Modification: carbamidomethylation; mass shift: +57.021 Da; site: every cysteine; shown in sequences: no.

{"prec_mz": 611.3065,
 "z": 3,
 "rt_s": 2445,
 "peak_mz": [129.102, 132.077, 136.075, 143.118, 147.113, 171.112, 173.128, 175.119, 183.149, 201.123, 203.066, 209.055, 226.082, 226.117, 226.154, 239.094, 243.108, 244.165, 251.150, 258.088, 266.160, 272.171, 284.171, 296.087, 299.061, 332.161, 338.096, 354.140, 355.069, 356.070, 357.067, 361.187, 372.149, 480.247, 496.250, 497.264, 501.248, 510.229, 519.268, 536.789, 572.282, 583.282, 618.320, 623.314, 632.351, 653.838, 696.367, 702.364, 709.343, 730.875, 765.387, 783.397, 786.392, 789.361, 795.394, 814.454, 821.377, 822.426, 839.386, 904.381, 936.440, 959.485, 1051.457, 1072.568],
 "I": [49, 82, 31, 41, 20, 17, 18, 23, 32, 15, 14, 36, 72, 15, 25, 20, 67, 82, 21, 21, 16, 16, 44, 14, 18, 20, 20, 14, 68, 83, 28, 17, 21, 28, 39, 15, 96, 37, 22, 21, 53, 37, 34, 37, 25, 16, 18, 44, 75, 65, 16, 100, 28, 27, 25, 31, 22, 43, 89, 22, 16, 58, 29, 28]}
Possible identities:
1. SEHGVITDPISLSPDHK (probable)
Chemical formula: C79H126N22O28
Precursor mass error: -7.4 ppm
Intensity explained: 24%
Bond coverage: 11 of 16
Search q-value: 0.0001
Order not fixed by the main ion series: S1-H3, G4-V5, T7-D8, P14-D15
Assignments:
783.397  y7
839.386  b8
129.102  y1-H2O
284.171  y2
496.250  y4
623.314  b6
583.282  y5
510.229  b5
821.377  b8-H2O
147.113  y1
696.367  y6
765.387  y7-H2O
936.440  b9
266.160  y2-H2O
354.140  b3

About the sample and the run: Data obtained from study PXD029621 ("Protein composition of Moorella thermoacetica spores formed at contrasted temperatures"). The biological material was derived from Moorella thermoacetica ATCC 39073. Experimental condition: strain: ATCC 39073; material: spores; treatment: sporulation at 55 °C; medium: meat liver agar; extract: total spore protein extract. Digestion was done with trypsin. Instrument: Exactive Plus (fragmentation by HCD).